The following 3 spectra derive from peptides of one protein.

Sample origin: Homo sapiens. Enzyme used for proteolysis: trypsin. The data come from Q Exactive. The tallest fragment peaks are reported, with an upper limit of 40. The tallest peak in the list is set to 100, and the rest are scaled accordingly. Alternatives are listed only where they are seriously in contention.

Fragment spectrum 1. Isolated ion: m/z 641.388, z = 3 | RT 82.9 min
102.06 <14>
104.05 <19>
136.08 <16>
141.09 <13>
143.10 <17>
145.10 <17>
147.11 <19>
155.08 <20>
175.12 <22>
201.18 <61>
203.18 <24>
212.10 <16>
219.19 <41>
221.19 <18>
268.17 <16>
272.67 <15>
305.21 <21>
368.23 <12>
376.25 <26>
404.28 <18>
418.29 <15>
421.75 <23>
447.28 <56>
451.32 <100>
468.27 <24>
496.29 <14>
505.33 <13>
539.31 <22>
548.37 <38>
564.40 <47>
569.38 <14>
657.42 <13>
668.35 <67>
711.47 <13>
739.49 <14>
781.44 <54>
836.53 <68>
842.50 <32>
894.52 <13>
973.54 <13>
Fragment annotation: 175.12 is y1, 569.38 is y5, 739.49 is y7, 836.53 is y8, 376.25 is b1, 447.28 is b2, 657.42 is b4, 842.50 is b6, 973.54 is b7, 368.23 is y3-NH3, 268.17 is int LPG, 104.05 is imm M, 305.21 is cleaved tag
Rank 1: [iTRAQ8plex]-AAPLQGMLPGLLAPLR, firm

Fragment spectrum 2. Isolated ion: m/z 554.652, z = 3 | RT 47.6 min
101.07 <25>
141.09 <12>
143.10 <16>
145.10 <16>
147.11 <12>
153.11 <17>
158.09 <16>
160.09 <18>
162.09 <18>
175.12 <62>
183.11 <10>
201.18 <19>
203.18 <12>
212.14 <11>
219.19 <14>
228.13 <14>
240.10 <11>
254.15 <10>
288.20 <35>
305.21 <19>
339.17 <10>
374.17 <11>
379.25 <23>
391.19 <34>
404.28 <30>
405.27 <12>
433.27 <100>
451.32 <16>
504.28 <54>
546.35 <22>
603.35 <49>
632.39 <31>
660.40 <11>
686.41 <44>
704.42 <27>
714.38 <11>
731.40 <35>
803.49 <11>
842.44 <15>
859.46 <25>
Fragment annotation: 175.12 is y1, 391.19 is y3, 504.28 is y4, 731.40 is y6, 859.46 is y7, 433.27 is b1, 546.35 is b2, 704.42 is b4, 803.49 is b5, 158.09 is y1-NH3, 374.17 is y3-NH3, 714.38 is y6-NH3, 842.44 is y7-NH3, 686.41 is b4-H2O, 405.27 is a1, 228.13 is int VQ, 101.07 is imm Q
Rank 1: [iTRAQ8plex]-QLGTVQQVISER, firm

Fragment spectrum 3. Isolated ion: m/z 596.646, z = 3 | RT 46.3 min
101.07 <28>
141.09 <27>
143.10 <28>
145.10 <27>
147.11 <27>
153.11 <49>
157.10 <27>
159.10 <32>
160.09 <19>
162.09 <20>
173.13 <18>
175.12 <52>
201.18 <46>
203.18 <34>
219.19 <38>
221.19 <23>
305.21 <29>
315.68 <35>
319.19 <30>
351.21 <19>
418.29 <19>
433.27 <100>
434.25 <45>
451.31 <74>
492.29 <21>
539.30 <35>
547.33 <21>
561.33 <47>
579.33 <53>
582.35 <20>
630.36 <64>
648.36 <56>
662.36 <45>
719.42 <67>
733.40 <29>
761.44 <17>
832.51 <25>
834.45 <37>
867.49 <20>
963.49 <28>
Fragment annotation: 175.12 is y1, 492.29 is y4, 579.33 is y5, 433.27 is b1, 561.33 is b2, 648.36 is b3, 761.44 is b4, 662.36 is y6-CH4SO, 733.40 is y7-CH4SO, 834.45 is y8-CH4SO, 963.49 is y9-CH4SO, 630.36 is b3-H2O, 101.07 is imm Q
Rank 1: [iTRAQ8plex]-QQSLETAM[Oxidation]SFVAR, firm

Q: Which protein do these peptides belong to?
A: Collagen alpha-3(VI) chain (COL6A3, P12111).